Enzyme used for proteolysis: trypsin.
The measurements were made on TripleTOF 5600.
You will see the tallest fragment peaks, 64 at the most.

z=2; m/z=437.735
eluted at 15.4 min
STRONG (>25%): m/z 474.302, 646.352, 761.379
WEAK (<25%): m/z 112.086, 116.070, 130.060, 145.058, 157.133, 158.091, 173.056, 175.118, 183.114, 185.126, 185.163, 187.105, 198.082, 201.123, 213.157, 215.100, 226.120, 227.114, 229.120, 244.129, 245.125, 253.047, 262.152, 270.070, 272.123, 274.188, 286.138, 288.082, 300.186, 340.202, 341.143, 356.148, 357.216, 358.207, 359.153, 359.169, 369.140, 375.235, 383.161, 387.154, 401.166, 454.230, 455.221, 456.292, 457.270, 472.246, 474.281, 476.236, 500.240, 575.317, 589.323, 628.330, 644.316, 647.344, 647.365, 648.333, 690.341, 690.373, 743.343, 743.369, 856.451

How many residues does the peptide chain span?
A total of 8 residues.

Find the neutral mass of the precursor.
It is 873.455 Da, since (m/z − 1.00728) × 2 gives that value.

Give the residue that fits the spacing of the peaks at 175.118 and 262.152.
Subtraction gives 87.034, which matches the residue mass of serine (S) (87.032).

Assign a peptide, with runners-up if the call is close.
1) IDGDVLSR (prob. 99%)

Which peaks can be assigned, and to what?
175.118 (y1 +R); 262.152 (y2 +S); 375.235 (y3 +L); 474.302 (y4 +V); 589.323 (y5 +D); 646.352 (y6 +G); 761.379 (y7 +D); 229.120 (b2 +ID); 286.138 (b3 +G); 401.166 (b4 +D); 500.240 (b5 +V); 158.091 (y1-17); 245.125 (y2-17); 358.207 (y3-17); 456.292 (y4-18); 457.270 (y4-17); 628.330 (y6-18); 743.369 (y7-18); 383.161 (b4-18); 201.123 (a2); 173.056 (internal-DG); 215.100 (internal-DV); 272.123 (internal-GDV); 288.082 (internal-DGD); 387.154 (internal-DGDV); 112.086 (R-17 immonium)

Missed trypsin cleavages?
None.

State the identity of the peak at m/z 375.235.
Ion: y3. m/z: 375.235. Corresponds to the last 3 residues (LSR), charge 1+.

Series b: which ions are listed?
b2, b3, b4 and b5.

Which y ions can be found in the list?
y1, y2, y3, y4, y5, y6 and y7.